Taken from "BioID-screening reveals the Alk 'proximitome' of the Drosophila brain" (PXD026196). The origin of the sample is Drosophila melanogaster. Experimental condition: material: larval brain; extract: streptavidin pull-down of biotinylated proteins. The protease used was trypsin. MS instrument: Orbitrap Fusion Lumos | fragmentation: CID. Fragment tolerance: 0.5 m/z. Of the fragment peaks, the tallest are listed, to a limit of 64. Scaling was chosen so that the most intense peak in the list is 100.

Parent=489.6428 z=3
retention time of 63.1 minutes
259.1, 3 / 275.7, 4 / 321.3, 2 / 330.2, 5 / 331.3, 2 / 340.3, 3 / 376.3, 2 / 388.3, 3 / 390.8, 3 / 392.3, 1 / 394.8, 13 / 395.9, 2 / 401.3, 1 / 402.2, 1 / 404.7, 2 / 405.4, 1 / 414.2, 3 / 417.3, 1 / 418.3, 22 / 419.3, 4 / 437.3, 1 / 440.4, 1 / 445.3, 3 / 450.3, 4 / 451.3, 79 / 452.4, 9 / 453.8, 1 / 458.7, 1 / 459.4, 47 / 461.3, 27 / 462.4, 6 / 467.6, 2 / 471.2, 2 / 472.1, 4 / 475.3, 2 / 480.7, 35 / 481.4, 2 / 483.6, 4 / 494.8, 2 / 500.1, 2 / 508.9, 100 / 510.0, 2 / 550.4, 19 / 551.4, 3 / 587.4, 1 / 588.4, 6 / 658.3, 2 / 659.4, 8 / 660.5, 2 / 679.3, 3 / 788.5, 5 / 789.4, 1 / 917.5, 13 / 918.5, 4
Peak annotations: 275.7 y2^2, 321.3 b4-H2O^2, 330.2 b4^2, 340.3 y3^2, 394.8 b5^2, 418.3 b1, 419.3 b1 M+1, 450.3 b6-H2O^2, 451.3 y1, 452.4 y1 M+1, 459.4 b6^2, 508.9 b7^2, 550.4 y2, 551.4 y2 M+1, 588.4 b3, 659.4 b4, 660.5 b4 M+1, 679.3 y3, 788.5 b5, 789.4 b5 M+1, 917.5 b6, 918.5 b6 M+1
Top hit: [TMTpro]-IGLAEEVK[TMTpro] (confident)
Mods: a TMTpro tag on the N-terminus and a TMTpro tag on K8 | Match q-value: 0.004 | Protein: Acetyl-CoA carboxylase, isoform A (Acc, A1Z784) | Taxon: Drosophila melanogaster | Precursor neutral mass: 1465.907 Da | Order taken from the database: G2-L3